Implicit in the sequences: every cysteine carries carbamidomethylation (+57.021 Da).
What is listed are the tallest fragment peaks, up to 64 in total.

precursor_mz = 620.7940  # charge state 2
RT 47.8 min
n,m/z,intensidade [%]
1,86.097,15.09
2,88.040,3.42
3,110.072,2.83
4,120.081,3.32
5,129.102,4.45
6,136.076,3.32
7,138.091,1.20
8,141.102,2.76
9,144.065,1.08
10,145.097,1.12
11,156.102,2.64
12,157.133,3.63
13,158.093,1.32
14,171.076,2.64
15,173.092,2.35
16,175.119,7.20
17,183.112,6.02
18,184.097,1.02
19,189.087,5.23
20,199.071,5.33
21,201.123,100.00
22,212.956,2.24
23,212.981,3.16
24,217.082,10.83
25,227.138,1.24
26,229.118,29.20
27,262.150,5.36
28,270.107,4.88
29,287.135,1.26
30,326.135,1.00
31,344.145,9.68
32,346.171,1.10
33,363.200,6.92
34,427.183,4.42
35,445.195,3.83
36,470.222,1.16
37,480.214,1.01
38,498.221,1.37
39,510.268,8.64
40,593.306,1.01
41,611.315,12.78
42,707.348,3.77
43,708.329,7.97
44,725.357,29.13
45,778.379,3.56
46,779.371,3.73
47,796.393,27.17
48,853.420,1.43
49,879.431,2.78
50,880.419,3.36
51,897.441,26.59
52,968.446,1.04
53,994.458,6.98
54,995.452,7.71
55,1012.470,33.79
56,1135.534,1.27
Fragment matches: L/I immonium at 86.097; a1 at 88.040; F immonium at 120.081; int TA-CO at 145.097; y1-NH3 at 158.093; int TS-H2O at 171.076; int TA at 173.092; y1 at 175.119; int TS at 189.087; int DT-H2O at 199.071; a2 at 201.123; int DT at 217.082; b2 at 229.118; y2 at 262.150; int TAN at 287.135; b3-H2O at 326.135; b3 at 344.145; y3-NH3 at 346.171; y3 at 363.200; b4-H2O at 427.183; b4 at 445.195; b5-H2O at 498.221; y4 at 510.268; y5-H2O at 593.306; y5 at 611.315; y6-H2O at 707.348; y6-NH3 at 708.329; y6 at 725.357; y7-H2O at 778.379; y7-NH3 at 779.371; y7 at 796.393; y8-H2O at 879.431; y8-NH3 at 880.419; y8 at 897.441; y9-H2O at 994.458; y9-NH3 at 995.452; y9 at 1012.470
Proposed peptides:
1) DLDTANTFTSR - 99%
Mods: none
Molecular formula: C51H81N15O21
Calculated mass: 1239.5731 Da
Explained intensity: 90%
Organism: Dreissena polymorpha
Precursor neutral mass: 1239.573 Da
Order not shown by the fragments: D1-L2

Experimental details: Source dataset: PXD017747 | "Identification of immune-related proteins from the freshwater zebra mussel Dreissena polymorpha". Source organism: Dreissena polymorpha. Proteins were cut into peptides with trypsin. Measured on Q Exactive HF.